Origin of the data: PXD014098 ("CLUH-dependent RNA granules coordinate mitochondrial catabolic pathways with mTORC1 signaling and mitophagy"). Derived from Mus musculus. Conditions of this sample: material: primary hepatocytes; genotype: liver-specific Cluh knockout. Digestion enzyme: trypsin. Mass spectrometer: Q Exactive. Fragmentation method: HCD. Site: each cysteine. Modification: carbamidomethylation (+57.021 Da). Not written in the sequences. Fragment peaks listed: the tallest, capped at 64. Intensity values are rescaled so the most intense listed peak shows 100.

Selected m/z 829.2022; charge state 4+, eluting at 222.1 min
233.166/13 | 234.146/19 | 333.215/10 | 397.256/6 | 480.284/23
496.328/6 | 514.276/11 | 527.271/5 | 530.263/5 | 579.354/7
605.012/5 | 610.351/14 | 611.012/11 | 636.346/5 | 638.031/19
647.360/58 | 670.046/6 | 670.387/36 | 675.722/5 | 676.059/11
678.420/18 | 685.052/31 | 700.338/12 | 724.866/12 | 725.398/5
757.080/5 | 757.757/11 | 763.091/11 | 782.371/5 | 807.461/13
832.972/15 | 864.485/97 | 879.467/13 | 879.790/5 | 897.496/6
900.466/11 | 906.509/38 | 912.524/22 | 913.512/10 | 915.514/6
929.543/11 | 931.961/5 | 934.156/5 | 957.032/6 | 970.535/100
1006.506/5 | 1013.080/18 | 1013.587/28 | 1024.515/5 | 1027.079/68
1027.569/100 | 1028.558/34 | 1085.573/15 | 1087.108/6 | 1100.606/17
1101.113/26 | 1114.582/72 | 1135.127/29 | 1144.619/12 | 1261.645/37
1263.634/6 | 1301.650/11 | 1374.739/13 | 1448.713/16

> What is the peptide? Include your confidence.
VRVSVEIEKPREELFQLFSYGEVVFVSK - 99%

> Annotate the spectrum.
234.146 y2; 333.215 y3; 480.284 y4; 514.276 y9++; 579.354 y5; 647.360 b16+++; 670.387 b6; 678.420 y6; 685.052 b17+++; 763.091 b19+++; 807.461 y7; 832.972 b14++; 864.485 y8; 879.467 b22+++; 897.496 b15-H2O++; 906.509 b15++; 912.524 b8; 970.535 b16++; 1027.079 b17++; 1027.569 b26+++; 1100.606 b18++; 1101.113 b18++ iso1; 1114.582 y10; 1135.127 b19-H2O++; 1261.645 y11; 1374.739 y12

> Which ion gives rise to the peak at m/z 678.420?
Peak at m/z 678.420, assigned y6: the last 6 residues (VVFVSK), charge 1+.

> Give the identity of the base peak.
The peak at m/z 1027.569 comes from b26+++, that is, the first 26 residues (VRVSVEIEKPREELFQLFSYGEVVFV), charge 3+.

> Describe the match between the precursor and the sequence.
theoretical_mz=829.2012; error=+1.2 ppm.

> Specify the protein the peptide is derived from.
Ketohexokinase (Khk, P97328), residues 166 to 193.